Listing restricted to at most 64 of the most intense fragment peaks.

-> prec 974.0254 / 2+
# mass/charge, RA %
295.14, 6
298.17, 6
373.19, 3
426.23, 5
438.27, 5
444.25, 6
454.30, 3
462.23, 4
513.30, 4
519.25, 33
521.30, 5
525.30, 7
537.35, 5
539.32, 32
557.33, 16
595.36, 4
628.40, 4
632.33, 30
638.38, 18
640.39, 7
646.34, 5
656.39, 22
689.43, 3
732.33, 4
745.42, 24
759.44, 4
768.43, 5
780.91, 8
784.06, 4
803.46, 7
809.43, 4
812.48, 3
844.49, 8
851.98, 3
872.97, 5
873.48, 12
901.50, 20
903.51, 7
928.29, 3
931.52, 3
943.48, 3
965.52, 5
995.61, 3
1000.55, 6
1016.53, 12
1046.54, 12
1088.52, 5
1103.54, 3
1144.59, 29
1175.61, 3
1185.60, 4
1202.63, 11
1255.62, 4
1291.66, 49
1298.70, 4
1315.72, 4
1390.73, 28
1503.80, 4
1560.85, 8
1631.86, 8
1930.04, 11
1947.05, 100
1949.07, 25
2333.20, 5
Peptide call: TTIAGLVFQDGVILGADTR - confident, 99%
PTMs: none | Molecular formula: C86H143N23O28 | Mass error: -5.7 ppm | Bonds covered: 14 of 18 | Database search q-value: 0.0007 | Protein match: Proteasome subunit beta type-10 (PSMB10, P40306) | Position in protein: 40-58 | Measured neutral mass: 1946.036 Da | Termini: one end was not made by the enzyme | Stretches of unproven order: A16-R19
Annotated peaks:
- 298.17: b3-H2O
- 426.23: b5-H2O
- 444.25: b5
- 462.23: y4
- 519.25: y5
- 539.32: b6-H2O
- 557.33: b6
- 628.40: a7
- 632.33: y6
- 638.38: b7-H2O
- 646.34: y12++
- 656.39: b7
- 745.42: y7
- 780.91: y15++
- 803.46: b8
- 844.49: y8
- 872.97: y17++
- 901.50: y9
- 931.52: b9
- 965.52: p-NH3++
- 1016.53: y10
- 1046.54: b10
- 1103.54: b11
- 1144.59: y11
- 1185.60: b12-NH3
- 1202.63: b12
- 1291.66: y12
- 1298.70: b13-NH3
- 1315.72: b13
- 1390.73: y13
- 1503.80: y14
- 1560.85: y15
- 1631.86: y16
- 1947.05: p

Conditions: Origin (species): Homo sapiens. Digestion of the proteins employed trypsin. Measurements were performed with timsTOF Pro 2 as the instrument.